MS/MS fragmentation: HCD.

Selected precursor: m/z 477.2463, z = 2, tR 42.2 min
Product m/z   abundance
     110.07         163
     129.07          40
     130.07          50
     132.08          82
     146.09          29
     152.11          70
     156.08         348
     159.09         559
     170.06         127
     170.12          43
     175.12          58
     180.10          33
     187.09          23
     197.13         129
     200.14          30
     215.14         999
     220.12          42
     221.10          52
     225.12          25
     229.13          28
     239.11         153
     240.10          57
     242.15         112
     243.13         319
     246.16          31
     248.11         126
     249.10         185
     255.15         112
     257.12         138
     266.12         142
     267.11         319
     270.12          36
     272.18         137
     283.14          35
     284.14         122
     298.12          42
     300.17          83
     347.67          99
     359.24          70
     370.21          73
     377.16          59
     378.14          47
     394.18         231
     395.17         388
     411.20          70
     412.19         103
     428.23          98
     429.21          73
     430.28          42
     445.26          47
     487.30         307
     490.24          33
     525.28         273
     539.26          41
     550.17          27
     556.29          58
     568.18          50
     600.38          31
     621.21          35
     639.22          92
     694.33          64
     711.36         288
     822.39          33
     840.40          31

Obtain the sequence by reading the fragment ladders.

Precursor m/z 477.2463 at 2+ works out to 952.478 Da neutral mass.

From a start of water plus a proton (19.018), the y ions read from the C-terminal end:
y1 156.08: +137.06 = H
y2 284.14: +128.06 = Q
y3 412.19: +128.05 = Q
y4 525.28: +113.09 = L/I
y5 711.36: +186.08 = W
y6 840.40: +129.04 = E
From the last y ion to the intact peptide (MH+): 113.09 = L/I

Starting from a proton (1.007), the b series reads from the N-terminus:
b2 243.13: +242.12 = a mass that would fit E + L/I, or K + N
b3 429.21: +186.08 = W

Match: LEWLQQH, calculated mass 952.477 Da. Telling L from I takes more than these masses.

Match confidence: secure
What each peak is: 110.07 is imm(H), 156.08 is y1, 159.09 is imm(W), 215.14 is a2, 225.12 is b2-H2O, 229.13 is int. QQ-CO, 242.15 is int. LQ, 243.13 is b2, 257.12 is int. QQ, 266.12 is y2-H2O, 267.11 is y2-NH3, 272.18 is int. WL-CO, 284.14 is y2, 300.17 is int. WL, 347.67 is y5-NH3 2+, 370.21 is int. LQQ, 394.18 is y3-H2O, 395.17 is y3-NH3, 411.20 is b3-H2O, 412.19 is y3, 428.23 is int. WLQ, 429.21 is b3, 525.28 is y4, 556.29 is int. WLQQ, 694.33 is y5-NH3, 711.36 is y5, 822.39 is y6-H2O, 840.40 is y6